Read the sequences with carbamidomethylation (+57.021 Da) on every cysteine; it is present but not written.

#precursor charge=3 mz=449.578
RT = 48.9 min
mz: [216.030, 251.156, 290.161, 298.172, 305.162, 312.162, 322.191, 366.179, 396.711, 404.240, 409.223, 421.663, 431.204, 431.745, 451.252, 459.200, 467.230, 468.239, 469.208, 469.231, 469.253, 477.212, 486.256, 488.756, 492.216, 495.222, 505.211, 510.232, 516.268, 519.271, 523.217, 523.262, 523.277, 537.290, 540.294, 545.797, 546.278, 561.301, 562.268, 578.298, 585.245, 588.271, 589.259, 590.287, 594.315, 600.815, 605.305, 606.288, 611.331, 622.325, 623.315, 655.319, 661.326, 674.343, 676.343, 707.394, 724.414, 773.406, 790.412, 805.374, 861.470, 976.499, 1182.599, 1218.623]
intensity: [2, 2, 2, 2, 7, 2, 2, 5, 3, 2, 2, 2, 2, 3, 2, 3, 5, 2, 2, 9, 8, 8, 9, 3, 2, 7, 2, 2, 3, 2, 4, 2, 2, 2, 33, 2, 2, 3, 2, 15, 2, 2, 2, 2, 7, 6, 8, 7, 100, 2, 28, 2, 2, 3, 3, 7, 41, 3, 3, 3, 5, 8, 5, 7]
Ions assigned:
mz,ion
322.191,y2 +FR
469.253,y3 +F
540.294,y4 +A
611.331,y5 +A
724.414,y6 +L
861.470,y7 +H
976.499,y8 +D
488.756,y8²⁺
1218.623,y10 +EL
486.256,b4
623.315,b5 +H
312.162,b5²⁺
305.162,y2-NH3
523.262,y4-NH3
707.394,y6-NH3
600.815,y10-H2O²⁺
468.239,b4-H2O
469.231,b4-NH3
605.305,b5-H2O
606.288,b5-NH3
790.412,b7-NH3
578.298,b10-NH3²⁺
366.179,int LDH
495.222,int ELDH
Best hit: KELDHLAAFFR
Match confidence: 0.99
Monoisotopic mass: 1345.7143 Da; Explained intensity: 75%; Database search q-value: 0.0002; Precursor neutral mass: 1345.712 Da; Order not shown by the fragments: E2-L3, F10-R11

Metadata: The sample analysed here came from Adineta vaga. The sample: material: whole animal soluble protein extract. Peptides were produced with trypsin as the protease. Spectra were acquired on timsTOF Pro.